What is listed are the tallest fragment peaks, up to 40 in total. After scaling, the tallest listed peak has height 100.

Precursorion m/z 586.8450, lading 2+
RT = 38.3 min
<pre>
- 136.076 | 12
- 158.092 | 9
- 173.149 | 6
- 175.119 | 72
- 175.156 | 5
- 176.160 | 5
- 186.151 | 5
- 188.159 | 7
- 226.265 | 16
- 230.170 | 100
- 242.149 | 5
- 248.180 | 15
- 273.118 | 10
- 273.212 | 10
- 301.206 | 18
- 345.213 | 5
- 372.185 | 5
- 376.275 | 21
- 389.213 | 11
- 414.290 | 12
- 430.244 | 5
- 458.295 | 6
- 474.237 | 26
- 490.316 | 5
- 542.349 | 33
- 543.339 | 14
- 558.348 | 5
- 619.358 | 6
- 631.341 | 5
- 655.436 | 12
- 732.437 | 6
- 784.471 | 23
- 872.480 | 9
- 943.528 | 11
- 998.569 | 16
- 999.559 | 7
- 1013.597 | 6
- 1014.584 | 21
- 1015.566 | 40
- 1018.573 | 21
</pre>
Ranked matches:
- [+229.1629]-ALQLEVDR 0.99
Formula: C48[13C]4H90N13[15N]O16
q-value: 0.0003
Protein: Protein regulator of cytokinesis 1 (PRC1, O43663)
Protein positions: 274-281
Residues whose order the peaks leave open: V6-D7
What each peak is:
<pre>
- 136.076 | 12 = ?
- 158.092 | 9 = y1-NH3
- 173.149 | 6 = ?
- 175.119 | 72 = y1
- 175.156 | 5 = ?
- 176.160 | 5 = ?
- 186.151 | 5 = ?
- 188.159 | 7 = ?
- 226.265 | 16 = ?
- 230.170 | 100 = intact tag
- 242.149 | 5 = ?
- 248.180 | 15 = ?
- 273.118 | 10 = y2-NH3
- 273.212 | 10 = a1
- 301.206 | 18 = b1
- 345.213 | 5 = ?
- 372.185 | 5 = y3-NH3
- 376.275 | 21 = ?
- 389.213 | 11 = y3
- 414.290 | 12 = b2
- 430.244 | 5 = ?
- 458.295 | 6 = ?
- 474.237 | 26 = ?
- 490.316 | 5 = ?
- 542.349 | 33 = b3
- 543.339 | 14 = ?
- 558.348 | 5 = ?
- 619.358 | 6 = ?
- 631.341 | 5 = y5
- 655.436 | 12 = b4
- 732.437 | 6 = ?
- 784.471 | 23 = b5
- 872.480 | 9 = y7
- 943.528 | 11 = ?
- 998.569 | 16 = b7
- 999.559 | 7 = ?
- 1013.597 | 6 = ?
- 1014.584 | 21 = ?
- 1015.566 | 40 = ?
- 1018.573 | 21 = ?
</pre>

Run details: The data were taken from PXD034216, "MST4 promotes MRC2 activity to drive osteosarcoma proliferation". Origin (species): Homo sapiens. Recorded for this sample: strain: SaOS-2; material: osteosarcoma cells; tmt mix: MST4 overexpression and empty vector control, three replicates each. Protein cleavage by trypsin. Mass spectrometer: Orbitrap Fusion. Fragmentation method: HCD.